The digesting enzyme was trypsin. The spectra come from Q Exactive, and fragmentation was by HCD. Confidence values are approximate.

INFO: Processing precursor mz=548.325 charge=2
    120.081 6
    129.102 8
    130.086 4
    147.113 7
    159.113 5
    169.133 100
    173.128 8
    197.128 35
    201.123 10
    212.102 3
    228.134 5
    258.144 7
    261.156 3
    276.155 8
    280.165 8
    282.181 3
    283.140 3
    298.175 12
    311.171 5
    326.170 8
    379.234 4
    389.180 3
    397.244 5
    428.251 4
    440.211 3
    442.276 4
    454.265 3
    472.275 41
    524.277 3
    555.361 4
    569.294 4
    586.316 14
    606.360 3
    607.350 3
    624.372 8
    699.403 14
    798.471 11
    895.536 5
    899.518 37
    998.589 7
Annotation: 147.113 [y1 +K]; 276.155 [y2 +E]; 472.275 [y4 +PV]; 586.316 [y5 +N]; 699.403 [y6 +I]; 798.471 [y7 +V]; 899.518 [y8 +T]; 998.589 [y9 +V]; 197.128 [b2 +PV]; 298.175 [b3 +T]; 397.244 [b4 +V]; 624.372 [b6 +IN]; 129.102 [y1-H2O]; 130.086 [y1-NH3]; 258.144 [y2-H2O]; 454.265 [y4-H2O]; 569.294 [y5-NH3]; 280.165 [b3-H2O]; 379.234 [b4-H2O]; 606.360 [b6-H2O]; 169.133 [a2]; 173.128 [int(VT-CO)]; 201.123 [int(VT)]; 212.102 [int(NP)]; 228.134 [int(IN)]; 311.171 [int(NPV)]; 326.170 [int(PVE)]; 428.251 [int(TVIN)]; 440.211 [int(NPVE)]
First choice: PVTVINPVEK (secure, 99%)
Calculated monoisotopic mass: 1094.6336 Da
Intensity explained: 90%
Cleavages seen: 8 of 9
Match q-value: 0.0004
Cleavage: one end was not made by the enzyme